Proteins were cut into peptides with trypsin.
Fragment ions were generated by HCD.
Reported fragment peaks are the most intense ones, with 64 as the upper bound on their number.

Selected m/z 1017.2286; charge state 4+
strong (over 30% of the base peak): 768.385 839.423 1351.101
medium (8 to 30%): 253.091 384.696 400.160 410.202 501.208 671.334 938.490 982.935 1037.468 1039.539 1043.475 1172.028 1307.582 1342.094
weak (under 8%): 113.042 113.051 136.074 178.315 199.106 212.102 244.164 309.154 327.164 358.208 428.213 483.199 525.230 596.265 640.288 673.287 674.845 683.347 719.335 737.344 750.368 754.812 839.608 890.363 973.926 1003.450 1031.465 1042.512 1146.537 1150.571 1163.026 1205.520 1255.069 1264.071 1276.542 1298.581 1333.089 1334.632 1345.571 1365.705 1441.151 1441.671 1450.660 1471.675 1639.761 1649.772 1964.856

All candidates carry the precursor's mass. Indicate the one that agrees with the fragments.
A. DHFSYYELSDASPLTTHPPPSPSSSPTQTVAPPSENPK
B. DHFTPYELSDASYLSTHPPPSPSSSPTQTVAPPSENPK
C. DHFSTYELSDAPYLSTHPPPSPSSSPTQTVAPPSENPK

Select B (DHFTPYELSDASYLSTHPPPSPSSSPTQTVAPPSENPK). Totals of matched b and y ions: 21 for A, 25 for B and 21 for C.

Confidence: confident
Interpreted peaks:
mz,ion
136.074,imm. Y
199.106,internal TP
212.102,internal NP
244.164,y2
253.091,b2
327.164,y6-H2O++
358.208,y3
384.696,y7++
400.160,b3
428.213,internal PTQT
483.199,b4-H2O
501.208,b4
525.230,internal PPSEN
671.334,y6
673.287,b12-H2O++
674.845,y13-NH3++
683.347,y13++
750.368,y7-H2O
754.812,b13-H2O++
768.385,y7
839.423,y8
890.363,b7
938.490,y9
973.926,b17-H2O++
982.935,b17++
1003.450,b8
1031.465,b18++
1039.539,y10
1042.512,y21-H2O++
1043.475,b29+++
1150.571,y11-NH3
1163.026,b21-H2O++
1172.028,b21++
1255.069,b23-H2O++
1264.071,b23++
1276.542,b11
1298.581,b24-H2O++
1307.582,b24++
1342.094,b25-H2O++
1345.571,b12-H2O
1351.101,b25++
1365.705,y13
1441.151,b27-H2O++
1649.772,b31++
1964.856,b17